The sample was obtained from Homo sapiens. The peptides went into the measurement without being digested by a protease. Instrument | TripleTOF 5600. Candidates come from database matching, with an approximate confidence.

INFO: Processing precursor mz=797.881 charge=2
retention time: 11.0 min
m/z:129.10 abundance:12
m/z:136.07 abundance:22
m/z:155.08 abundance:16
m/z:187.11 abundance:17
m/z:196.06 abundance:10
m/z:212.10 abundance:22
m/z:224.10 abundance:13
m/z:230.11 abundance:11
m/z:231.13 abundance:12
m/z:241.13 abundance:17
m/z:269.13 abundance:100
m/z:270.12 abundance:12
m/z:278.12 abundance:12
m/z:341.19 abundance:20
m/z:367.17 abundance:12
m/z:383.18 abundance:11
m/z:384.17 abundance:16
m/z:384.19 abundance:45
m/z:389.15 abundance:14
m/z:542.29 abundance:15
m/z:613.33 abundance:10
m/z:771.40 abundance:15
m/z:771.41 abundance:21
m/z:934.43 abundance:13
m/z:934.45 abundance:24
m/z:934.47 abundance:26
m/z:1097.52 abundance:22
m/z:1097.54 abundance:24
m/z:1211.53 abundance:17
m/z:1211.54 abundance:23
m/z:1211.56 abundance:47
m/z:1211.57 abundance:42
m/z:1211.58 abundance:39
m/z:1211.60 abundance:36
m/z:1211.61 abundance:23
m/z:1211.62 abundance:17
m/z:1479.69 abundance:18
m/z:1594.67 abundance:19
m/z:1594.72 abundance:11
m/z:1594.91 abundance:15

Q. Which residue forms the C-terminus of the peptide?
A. Proline, P.

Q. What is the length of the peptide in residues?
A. A total of 16 residues.

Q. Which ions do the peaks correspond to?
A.
ion	m/z
y2	230.11
y4	384.19
b6	542.29
b7	613.33
b9	771.40
b10	934.47
b11	1097.52
b12	1211.57
b15	1479.69
y2-H2O	212.10
y3-H2O	269.13
immonium Y	136.07

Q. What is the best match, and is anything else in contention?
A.
#1 KAAEAAASAYYNPGNP (99%)

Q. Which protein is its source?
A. WW domain-binding protein 2 (WBP2, Q969T9), residues 222 to 237.

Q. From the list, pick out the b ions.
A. b6, b7, b9, b10, b11, b12 and b15.

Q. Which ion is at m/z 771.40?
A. The signal at m/z 771.40 is annotated b9: the first 9 residues (KAAEAAASA), charge 1+.